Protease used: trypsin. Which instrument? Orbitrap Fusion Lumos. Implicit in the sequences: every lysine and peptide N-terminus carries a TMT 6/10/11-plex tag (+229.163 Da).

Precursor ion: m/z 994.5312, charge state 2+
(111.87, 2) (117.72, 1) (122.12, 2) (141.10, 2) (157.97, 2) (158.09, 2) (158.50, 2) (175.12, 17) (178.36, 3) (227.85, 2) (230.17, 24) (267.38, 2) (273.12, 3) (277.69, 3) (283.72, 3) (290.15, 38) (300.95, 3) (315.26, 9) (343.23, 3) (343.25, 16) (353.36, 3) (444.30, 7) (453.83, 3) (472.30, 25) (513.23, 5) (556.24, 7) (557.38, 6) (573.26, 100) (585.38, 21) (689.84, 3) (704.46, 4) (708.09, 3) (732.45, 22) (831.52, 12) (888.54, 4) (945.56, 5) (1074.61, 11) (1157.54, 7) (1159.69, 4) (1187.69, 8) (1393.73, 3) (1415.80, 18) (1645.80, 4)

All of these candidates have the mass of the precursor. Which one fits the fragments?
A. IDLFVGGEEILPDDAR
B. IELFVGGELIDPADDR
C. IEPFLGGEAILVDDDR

B fits best. Count the b and y ions that match: 5 for A, 15 for B and 5 for C.

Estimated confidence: almost certain
Identified fragments: 158.09 = y1-NH3, 175.12 = y1, 230.17 = tag ion, 273.12 = y2-NH3, 290.15 = y2, 315.26 = a1, 343.25 = b1, 444.30 = a2, 472.30 = b2, 556.24 = y5-NH3, 557.38 = a3, 573.26 = y5, 585.38 = b3, 704.46 = a4, 732.45 = b4, 831.52 = b5, 888.54 = b6, 945.56 = b7, 1074.61 = b8, 1157.54 = y11, 1159.69 = a9, 1187.69 = b9, 1415.80 = b11, 1645.80 = y15